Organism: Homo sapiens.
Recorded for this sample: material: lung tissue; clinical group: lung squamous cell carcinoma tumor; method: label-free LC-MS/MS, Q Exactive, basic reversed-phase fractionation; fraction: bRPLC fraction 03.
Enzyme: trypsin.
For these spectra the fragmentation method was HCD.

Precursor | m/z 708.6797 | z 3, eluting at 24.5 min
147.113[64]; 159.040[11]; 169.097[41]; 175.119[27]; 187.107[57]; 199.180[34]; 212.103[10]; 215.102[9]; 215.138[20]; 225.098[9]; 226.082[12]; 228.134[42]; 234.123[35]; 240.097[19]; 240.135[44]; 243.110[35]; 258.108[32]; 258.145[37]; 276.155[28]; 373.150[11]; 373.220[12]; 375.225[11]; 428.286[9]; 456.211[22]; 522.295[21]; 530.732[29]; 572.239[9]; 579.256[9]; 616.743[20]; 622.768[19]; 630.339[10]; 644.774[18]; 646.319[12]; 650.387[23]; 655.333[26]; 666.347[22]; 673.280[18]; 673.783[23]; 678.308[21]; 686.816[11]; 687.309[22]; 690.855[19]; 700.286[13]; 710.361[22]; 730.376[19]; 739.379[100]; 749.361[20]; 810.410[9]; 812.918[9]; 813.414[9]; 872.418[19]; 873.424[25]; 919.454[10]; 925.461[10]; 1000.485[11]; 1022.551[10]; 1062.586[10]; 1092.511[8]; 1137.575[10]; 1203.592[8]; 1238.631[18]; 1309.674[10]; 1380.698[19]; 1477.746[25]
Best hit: [+43.0058]-DVQNFPAATDEKDKFVEK
Est. probability: 0.99
Also possible: n/a
Elemental formula: C93H142N24O33 | Theoretical neutral mass: 2123.0171 Da | Precursor error: +0.1 ppm | Matched intensity: 45% | Protein's organism: Homo sapiens | Precursor neutral mass: 2123.017 Da | Order taken from the database: Q3-N4, E11-D13
Explained peaks:
* 147.113 = y1
* 159.040 = b1
* 240.097 = b2-H2O
* 240.135 = internal-PAA
* 258.108 = b2
* 258.145 = y2-H2O
* 276.155 = y2
* 375.225 = y3
* 456.211 = internal-PAATD
* 522.295 = y4
* 646.319 = y11-H2O 2+
* 650.387 = y5
* 655.333 = y11 2+
* 690.855 = y12 2+
* 730.376 = y13-H2O 2+
* 739.379 = y13 2+
* 812.918 = y14 2+
* 813.414 = y14 2+ iso1
* 925.461 = y16-NH3 2+
* 1022.551 = y8
* 1137.575 = y9
* 1238.631 = y10
* 1309.674 = y11
* 1380.698 = y12
* 1477.746 = y13